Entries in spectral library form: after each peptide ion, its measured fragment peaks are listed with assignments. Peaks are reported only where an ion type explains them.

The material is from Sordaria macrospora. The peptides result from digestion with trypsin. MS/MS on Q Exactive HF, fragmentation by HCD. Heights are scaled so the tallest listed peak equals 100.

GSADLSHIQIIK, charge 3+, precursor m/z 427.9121
(147.113 100) [y1],
(130.087 70) [y1-NH3],
(117.066 67) [a2],
(129.103 62) [y1-H2O],
(201.124 58) [internal LS],
(131.082 57) [internal SA-CO],
(145.061 54) [b2],
(110.072 51) [imm(H)],
(260.198 43) [y2],
(614.425 35) [y5],
(838.522 33) [y7],
(159.077 27) [internal SA],
(466.240 24) [internal SHIQ],
(242.150 23) [internal IQ],
(225.099 22) [internal SH],
(338.183 22) [internal LSH],
(751.490 22) [y6],
(501.342 20) [y4],
(141.066 20) [internal SA-H2O],
(198.088 18) [b3-H2O],
(187.072 16) [internal AD],
(453.210 15) [internal DLSH],
(373.282 14) [y3],
(127.051 13) [b2-H2O],
(355.233 13) [internal IQI],
(229.119 12) [internal DL],
(419.761 12) [y7^2+],
(492.293 10) [internal HIQI],
(484.315 10) [y4-NH3],
(379.209 10) [internal HIQ],
(376.246 10) [y6^2+],
(251.150 9) [internal HI],
(533.816 9) [y9^2+],
(223.157 5) [internal HI-CO],
(274.105 4) [internal SAD],
(451.267 4) [internal LSHI],
(320.171 4) [internal LSH-H2O],
(101.072 4) [imm(Q)],
(483.330 4) [y4-H2O]
ID confidence: 0.99

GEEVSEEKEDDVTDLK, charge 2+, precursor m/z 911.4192
(187.072 100) [b2],
(316.115 91) [b3],
(260.197 83) [y2],
(1407.639 46) [y12],
(147.113 38) [y1],
(159.076 36) [a2],
(129.102 32) [y1-H2O],
(575.342 25) [y5],
(1562.614 15) [b14],
(130.087 12) [y1-NH3],
(1062.518 12) [y9],
(1247.473 12) [b11],
(690.373 11) [y6],
(934.424 11) [y8],
(1191.579 11) [y10],
(1506.695 9) [y13],
(476.273 9) [y4],
(375.225 8) [y3],
(217.082 8) [internal SE],
(805.400 7) [y7]
ID confidence: 0.99

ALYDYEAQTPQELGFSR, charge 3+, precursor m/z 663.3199
(933.484 100) [y8],
(466.242 68) [y4],
(157.134 59) [a2],
(175.119 47) [y1],
(185.129 38) [b2],
(708.362 35) [y6],
(579.325 18) [y5],
(836.424 15) [y7],
(1034.516 13) [y9],
(1144.573 12) [y10-H2O],
(158.094 11) [y1-NH3],
(355.163 10) [internal PQE]
ID confidence: 0.99

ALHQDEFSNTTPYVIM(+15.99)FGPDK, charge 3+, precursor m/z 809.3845
(1118.590 100) [y10-CH4SO],
(1182.588 96) [y10],
(261.124 79) [internal PY],
(233.129 63) [internal PY-CO],
(694.317 53) [b6],
(322.187 45) [b3],
(841.386 44) [b7],
(563.282 44) [y5],
(922.474 39) [y8],
(416.211 37) [y4],
(823.404 37) [y7],
(360.193 36) [internal PYV],
(1085.531 30) [y9],
(646.318 27) [y6-CH4SO],
(198.088 27) [internal NT-H2O],
(759.406 27) [y7-CH4SO],
(710.315 26) [y6],
(928.413 23) [b8],
(359.193 22) [y3],
(1021.534 22) [y9-CH4SO],
(1042.448 21) [b9],
(450.245 21) [b4],
(565.275 20) [b5],
(266.126 18) [internal HQ],
(910.398 17) [b8-H2O],
(1125.499 16) [b10-H2O],
(1024.446 8) [b9-H2O],
(666.322 8) [a6],
(510.195 7) [internal HQDE],
(216.099 7) [internal NT],
(1126.479 7) [b10-NH3],
(304.177 7) [b3-H2O],
(1226.545 7) [b11-H2O],
(381.152 6) [internal HQD],
(473.277 6) [internal PYVI],
(1143.509 5) [b10],
(1227.521 5) [b11-NH3],
(373.136 5) [internal QDE]
ID confidence: 0.99